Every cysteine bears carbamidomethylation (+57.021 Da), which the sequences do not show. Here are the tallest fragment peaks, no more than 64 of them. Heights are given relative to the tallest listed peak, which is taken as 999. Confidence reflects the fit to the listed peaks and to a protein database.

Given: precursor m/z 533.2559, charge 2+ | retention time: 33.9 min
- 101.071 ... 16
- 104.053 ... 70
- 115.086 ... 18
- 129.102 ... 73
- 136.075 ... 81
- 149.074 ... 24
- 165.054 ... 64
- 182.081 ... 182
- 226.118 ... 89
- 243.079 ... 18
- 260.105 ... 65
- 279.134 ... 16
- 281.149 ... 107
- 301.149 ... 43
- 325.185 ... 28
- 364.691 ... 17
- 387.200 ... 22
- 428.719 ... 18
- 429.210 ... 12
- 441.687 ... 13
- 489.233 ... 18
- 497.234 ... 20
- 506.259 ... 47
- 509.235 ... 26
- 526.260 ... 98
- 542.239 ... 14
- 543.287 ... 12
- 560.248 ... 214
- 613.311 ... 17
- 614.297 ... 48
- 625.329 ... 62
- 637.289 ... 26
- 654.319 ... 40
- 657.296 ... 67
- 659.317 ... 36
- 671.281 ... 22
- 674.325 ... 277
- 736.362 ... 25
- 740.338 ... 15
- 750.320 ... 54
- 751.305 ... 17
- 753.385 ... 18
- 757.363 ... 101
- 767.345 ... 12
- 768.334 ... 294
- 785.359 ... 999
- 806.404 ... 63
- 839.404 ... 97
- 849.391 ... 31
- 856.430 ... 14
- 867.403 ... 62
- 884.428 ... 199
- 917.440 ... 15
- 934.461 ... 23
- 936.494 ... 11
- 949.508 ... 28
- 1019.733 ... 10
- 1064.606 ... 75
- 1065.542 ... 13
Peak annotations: 182.081 = y1, 281.149 = y2, 506.259 = y4, 806.404 = y7, 934.461 = y8, 260.105 = b2, 560.248 = b5, 657.296 = b6, 785.359 = b7, 884.428 = b8, 489.233 = y4-NH3, 917.440 = y8-NH3, 243.079 = b2-NH3, 542.239 = b5-H2O, 767.345 = b7-H2O, 768.334 = b7-NH3, 867.403 = b8-NH3, 757.363 = a7, 856.430 = a8, 226.118 = int(PQ), 301.149 = int(KGD), 325.185 = int(PQV), 429.210 = int(QKGD), 101.071 = Imm-Q, 104.053 = Imm-M, 136.075 = Imm-Y
Peptide call: MQKGDPQVY
Confidence in the match: very strong, 99%
Competing matches: nothing close
Molecular formula: C46H72N12O15S | Mass error: +1.1 ppm | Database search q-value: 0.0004 | Neutral mass: 1064.497 Da | Stretches of unproven order: K3-D5

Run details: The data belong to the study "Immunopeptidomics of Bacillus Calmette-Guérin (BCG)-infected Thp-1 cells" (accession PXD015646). Experimental condition: organism: Homo sapiens infected with Mycobacterium bovis BCG; strain: THP-1; material: macrophage-like cells (PMA-differentiated); treatment: infection with BCG-GFP; extract: HLA class I-bound peptides (W6/32 immunoprecipitation); fraction: pooled odd HPLC fractions. Digestion: none; peptides measured without protease treatment. Measured on Orbitrap Fusion Lumos.